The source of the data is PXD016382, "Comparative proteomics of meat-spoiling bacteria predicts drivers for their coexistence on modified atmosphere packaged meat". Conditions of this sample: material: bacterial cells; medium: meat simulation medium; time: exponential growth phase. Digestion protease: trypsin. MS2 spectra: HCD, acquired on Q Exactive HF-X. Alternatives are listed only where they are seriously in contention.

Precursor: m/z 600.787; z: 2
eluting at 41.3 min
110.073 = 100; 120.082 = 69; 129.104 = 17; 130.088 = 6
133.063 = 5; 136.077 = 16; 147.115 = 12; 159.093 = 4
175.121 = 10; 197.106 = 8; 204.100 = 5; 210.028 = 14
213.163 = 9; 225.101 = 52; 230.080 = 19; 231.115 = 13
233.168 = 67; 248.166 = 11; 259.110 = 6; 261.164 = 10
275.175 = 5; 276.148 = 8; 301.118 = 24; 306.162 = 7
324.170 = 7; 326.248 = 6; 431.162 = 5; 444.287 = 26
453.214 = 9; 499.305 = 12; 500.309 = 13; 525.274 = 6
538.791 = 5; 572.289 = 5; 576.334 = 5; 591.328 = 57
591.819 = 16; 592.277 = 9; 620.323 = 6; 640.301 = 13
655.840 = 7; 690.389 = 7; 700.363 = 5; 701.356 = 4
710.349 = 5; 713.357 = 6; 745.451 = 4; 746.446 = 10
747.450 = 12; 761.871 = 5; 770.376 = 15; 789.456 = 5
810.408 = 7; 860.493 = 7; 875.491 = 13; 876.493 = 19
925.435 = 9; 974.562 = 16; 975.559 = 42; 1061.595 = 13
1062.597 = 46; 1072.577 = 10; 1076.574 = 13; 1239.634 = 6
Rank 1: QFDGLDSYGAK
Confidence in the match: near certain, 99%
Next best: -
Chemical formula: C53H77N13O19 | Calculated mass: 1199.5459 Da | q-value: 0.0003 | Precursor neutral mass: 1199.559 Da
Fragment ions: y1 = 147.115; y3 = 275.175; y5 = 525.274; y6 = 640.301; y8 = 810.408; y9 = 925.435; y1-H2O = 129.104; y1-NH3 = 130.088; b2-NH3 = 259.110; b4-NH3 = 431.162; parent-NH3^2 = 592.277; Imm-F = 120.082; Imm-Y = 136.077